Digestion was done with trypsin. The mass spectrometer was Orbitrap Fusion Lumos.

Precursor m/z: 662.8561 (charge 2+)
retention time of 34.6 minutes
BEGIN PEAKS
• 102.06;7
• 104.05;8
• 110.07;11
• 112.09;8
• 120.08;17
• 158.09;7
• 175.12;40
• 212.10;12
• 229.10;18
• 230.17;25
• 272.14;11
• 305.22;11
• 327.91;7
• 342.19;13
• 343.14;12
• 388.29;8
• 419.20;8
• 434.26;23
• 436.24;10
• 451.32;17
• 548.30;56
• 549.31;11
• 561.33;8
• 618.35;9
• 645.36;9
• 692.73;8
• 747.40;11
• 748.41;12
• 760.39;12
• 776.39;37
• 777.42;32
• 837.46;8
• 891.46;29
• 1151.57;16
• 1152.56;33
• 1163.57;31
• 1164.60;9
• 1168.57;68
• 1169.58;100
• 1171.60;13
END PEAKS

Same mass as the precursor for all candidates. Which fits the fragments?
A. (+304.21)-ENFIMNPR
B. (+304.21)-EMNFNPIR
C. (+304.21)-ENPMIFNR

(+304.21)-ENPMIFNR, candidate C. How many b and y ions does each candidate match? 5 for A, 3 for B and 9 for C.

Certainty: 98%
Peak assignments: 102.06: imm E, 104.05: imm M, 112.09: imm R-17, 120.08: imm F, 158.09: y_1-17, 175.12: y_1, 272.14: y_2-17, 305.22: cleaved tag, 342.19: int(PMI), 343.14: int(NPM), 419.20: y_3-17, 434.26: b_1, 436.24: y_3, 548.30: b_2, 549.31: y_4, 645.36: b_3, 748.41: a_4, 760.39: y_6-17, 776.39: b_4, 777.42: y_6, 891.46: y_7